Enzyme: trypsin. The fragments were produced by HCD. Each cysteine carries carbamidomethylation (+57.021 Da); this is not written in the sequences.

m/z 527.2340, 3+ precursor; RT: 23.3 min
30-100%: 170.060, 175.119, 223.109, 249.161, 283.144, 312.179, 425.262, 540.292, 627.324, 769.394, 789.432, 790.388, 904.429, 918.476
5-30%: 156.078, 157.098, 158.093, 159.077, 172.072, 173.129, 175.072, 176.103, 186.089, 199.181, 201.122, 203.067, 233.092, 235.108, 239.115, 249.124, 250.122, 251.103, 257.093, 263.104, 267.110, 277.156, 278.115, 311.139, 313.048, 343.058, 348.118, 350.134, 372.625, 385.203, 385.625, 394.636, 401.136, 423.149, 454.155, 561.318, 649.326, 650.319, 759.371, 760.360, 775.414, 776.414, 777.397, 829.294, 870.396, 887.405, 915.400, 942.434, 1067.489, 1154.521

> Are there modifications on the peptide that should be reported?
No.

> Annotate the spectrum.
y1 +R 175.119
y2 +H 312.179
y3 +I 425.262
y4 +D 540.292
y5 +S 627.324
y6 +Y 790.388
y7 +N 904.429
y8 +Y 1067.489
y9 +S 1154.521
b2 +YF 311.139
y1-17 158.093
y7-17 887.405
a2 283.144
internal FDS 350.134

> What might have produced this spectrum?
YFDSYNYSDIHR, probability 99%